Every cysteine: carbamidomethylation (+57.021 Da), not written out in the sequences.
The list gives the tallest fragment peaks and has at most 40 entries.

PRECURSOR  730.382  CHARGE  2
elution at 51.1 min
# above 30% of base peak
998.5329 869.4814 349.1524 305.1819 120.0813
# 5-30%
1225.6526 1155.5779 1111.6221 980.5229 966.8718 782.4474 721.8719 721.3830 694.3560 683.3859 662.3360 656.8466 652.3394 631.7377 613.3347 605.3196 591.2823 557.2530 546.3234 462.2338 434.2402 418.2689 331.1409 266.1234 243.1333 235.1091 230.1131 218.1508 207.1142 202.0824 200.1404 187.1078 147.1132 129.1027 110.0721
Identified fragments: 110.07 immonium H; 120.08 immonium F; 129.10 y1-H2O; 147.11 y1; 187.11 SV internal; 200.14 y2-H2O; 202.08 SN internal; 207.11 a2; 218.15 y2; 235.11 b2; 243.13 IE internal; 266.12 HQ internal; 305.18 y3; 331.14 b3-H2O; 349.15 b3; 418.27 y4; 434.24 a4; 462.23 b4; 546.32 y5; 591.28 b5; 613.33 y11^2+; 656.85 y12^2+; 683.39 y6; 721.38 p-H2O^2+; 721.87 p-NH3^2+; 782.45 y7; 869.48 y8; 980.52 y9-H2O; 998.53 y9; 1111.62 y10; 1155.58 b10; 1225.65 y11
Suggested sequence: FSNIESVHQISAK
How sure: 99%
Calculated monoisotopic mass: 1458.7467 Da
Organism: Homo sapiens
Order not fixed by the main ion series: none

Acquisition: Sample from Homo sapiens. The fragmentation method was HCD.